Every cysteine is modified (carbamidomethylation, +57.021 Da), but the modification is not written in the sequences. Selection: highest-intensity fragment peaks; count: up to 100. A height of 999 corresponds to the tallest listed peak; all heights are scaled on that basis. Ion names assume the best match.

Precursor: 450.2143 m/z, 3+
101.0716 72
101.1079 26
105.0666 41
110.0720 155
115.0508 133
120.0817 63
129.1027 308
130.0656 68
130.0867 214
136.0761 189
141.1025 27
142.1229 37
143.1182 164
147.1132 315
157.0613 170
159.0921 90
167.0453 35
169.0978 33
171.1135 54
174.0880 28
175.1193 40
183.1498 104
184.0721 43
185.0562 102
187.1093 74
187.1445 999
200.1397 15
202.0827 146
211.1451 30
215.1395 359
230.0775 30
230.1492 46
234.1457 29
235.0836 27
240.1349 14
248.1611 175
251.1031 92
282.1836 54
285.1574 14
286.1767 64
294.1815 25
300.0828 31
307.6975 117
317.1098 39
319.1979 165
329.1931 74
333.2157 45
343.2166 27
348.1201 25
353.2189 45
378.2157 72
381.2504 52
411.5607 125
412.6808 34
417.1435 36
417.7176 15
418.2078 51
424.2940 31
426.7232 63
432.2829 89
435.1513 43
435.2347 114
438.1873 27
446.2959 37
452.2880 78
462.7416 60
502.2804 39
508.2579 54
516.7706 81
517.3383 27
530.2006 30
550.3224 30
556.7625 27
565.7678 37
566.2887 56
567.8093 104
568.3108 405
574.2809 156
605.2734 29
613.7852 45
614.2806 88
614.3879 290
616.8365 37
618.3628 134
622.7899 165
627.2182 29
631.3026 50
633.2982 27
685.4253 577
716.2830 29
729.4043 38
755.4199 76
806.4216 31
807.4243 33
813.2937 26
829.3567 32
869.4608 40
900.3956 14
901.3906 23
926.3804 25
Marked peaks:
147.1132 y1
129.1027 y1-H2O
130.0867 y1-NH3
136.0761 imm. Y
248.1611 y2
622.7899 y10-NH3^2
319.1979 y3
574.2809 y9^2
110.0720 imm. H
202.0827 b2
618.3628 y5
435.2347 y7^2
185.0562 b2-NH3
159.0921 imm. W
432.2829 y4
516.7706 y8^2
755.4199 y6
378.2157 y6^2
286.1767 internal-LAT
426.7232 y7-NH3^2
508.2579 y8-NH3^2
631.3026 y10^2
230.1492 y2-H2O
184.0721 b2-H2O
869.4608 y7
317.1098 b3
565.7678 y9-NH3^2
300.0828 b3-NH3
530.2006 internal-DYNH
174.0880 a2
438.1873 internal-NHW
101.1079 imm. K
Candidate peptides:
1. SNDYNHWLATK (confident)
Mods: none; Theoretical neutral mass: 1347.6208 Da; Precursor error: +0.2 ppm; Cleavages seen: 10 of 10; Source protein: Carbamoyl-phosphate synthase [ammonia], mitochondrial (Cps1, Q8C196); Taxon: Mus musculus; Measured neutral mass: 1347.621 Da

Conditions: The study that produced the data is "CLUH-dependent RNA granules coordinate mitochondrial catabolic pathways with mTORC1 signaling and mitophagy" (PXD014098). Source organism: Mus musculus. Recorded for this sample: material: primary hepatocytes; genotype: liver-specific Cluh knockout. Proteolytic enzyme: trypsin. MS2 spectra: HCD, acquired on Q Exactive.